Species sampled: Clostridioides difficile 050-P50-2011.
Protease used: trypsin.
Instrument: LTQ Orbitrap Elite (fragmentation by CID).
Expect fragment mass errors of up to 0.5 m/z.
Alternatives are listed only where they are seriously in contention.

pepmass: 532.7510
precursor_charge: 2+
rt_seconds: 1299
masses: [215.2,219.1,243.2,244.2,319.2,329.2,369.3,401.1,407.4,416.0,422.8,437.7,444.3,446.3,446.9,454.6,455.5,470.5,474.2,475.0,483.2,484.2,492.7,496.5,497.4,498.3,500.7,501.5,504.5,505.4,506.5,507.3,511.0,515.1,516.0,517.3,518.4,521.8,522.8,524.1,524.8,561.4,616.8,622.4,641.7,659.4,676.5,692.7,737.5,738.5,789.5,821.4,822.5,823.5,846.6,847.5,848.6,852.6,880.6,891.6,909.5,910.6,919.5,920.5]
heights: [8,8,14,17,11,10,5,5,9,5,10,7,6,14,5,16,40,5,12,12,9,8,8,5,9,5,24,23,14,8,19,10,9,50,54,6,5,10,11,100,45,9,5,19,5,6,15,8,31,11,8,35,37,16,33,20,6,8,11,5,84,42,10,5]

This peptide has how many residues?
10 amino acid residues.

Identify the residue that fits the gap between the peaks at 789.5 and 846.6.
The gap comes to 57.1. The residue that fits is glycine (G), residue mass 57.0.

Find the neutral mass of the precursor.
A neutral mass of 1063.487 Da follows from (m/z − 1.00728) × 2.

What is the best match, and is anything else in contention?
- AM(+15.99)GIDTTDPK: secure

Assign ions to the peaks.
524.1 precursor-H2O^2+, 821.4 b8, 846.6 y8, 847.5 y8 isotope, 244.2 y2, 676.5 y6, 561.4 y5, 497.4 y9^2+, 219.1 b2, 789.5 y7, 659.4 y6-NH3